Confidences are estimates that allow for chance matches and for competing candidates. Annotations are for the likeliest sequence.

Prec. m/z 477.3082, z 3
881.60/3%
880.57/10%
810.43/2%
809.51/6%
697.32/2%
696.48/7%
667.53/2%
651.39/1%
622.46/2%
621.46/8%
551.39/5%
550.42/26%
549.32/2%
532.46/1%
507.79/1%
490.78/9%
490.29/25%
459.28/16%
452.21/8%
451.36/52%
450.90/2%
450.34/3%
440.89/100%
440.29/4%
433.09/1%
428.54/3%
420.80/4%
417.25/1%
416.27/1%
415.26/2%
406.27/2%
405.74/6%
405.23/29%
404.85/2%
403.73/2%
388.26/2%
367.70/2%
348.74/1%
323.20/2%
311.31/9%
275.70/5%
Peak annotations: y1 +K[TMTpro] at 451.36, y2 +V at 550.42, y3 +A at 621.46, y3²⁺ at 311.31, y4²⁺ +I at 367.70, b2 +[TMTpro]-MI at 549.32, b3 +F at 696.48, b4 +I at 809.51, b4²⁺ at 405.23, b5 +A at 880.57, b5²⁺ at 440.89, b6²⁺ +V at 490.29, y1 13C at 452.21, y2 13C at 551.39, y3 13C at 622.46, b3 13C at 697.32, b4 13C at 810.43
Ranking:
* [TMTpro]-MIFIAVK[TMTpro], probability 99%
Modified residues: a TMTpro tag on the N-terminus and a TMTpro tag on K7; Molecular formula: C56[13C]14H118N10[15N]4O14S; Backbone bonds with an ion: 5 of 6; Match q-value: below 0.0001; Taxon: Streptomyces formicae; Neutral mass: 1428.903 Da; Order not shown by the fragments: M1-I2

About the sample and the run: This sample is of Streptomyces formicae origin. Recorded for this sample: material: whole-cell biomass; medium: SFM agar; time: 5 days growth. Peptides were produced with trypsin as the protease. Peptides were fragmented with CID and the spectra were recorded on Orbitrap Eclipse. Low-resolution MS/MS; allow 0.5 m/z on fragment masses.